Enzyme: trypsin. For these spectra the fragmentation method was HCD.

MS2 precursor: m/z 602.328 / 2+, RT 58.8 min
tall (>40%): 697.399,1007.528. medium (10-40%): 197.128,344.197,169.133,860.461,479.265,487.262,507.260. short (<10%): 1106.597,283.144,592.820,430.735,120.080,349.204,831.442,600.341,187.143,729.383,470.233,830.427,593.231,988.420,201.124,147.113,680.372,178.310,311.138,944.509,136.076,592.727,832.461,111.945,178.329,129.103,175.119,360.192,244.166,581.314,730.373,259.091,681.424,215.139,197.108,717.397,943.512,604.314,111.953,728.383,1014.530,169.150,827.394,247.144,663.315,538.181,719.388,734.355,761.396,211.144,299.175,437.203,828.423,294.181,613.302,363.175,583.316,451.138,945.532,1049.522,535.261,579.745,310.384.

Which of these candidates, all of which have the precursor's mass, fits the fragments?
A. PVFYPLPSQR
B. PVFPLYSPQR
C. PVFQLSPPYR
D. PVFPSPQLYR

Final answer: A, PVFYPLPSQR. The number of matched b and y ions is 14 for A, 9 for B, 7 for C and 7 for D.

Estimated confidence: 99%
Identified fragments: 175.119 = y1, 487.262 = y4, 600.341 = y5, 697.399 = y6, 349.204 = y6^2, 860.461 = y7, 430.735 = y7^2, 1007.528 = y8, 1106.597 = y9, 197.128 = b2, 344.197 = b3, 507.260 = b4, 604.314 = b5, 717.397 = b6, 470.233 = y4-17, 583.316 = y5-17, 680.372 = y6-17, 169.133 = a2, 479.265 = a4, 211.144 = int. PL, 247.144 = int. VF, 283.144 = int. FY-28, 311.138 = int. FY, 120.080 = Imm-F, 136.076 = Imm-Y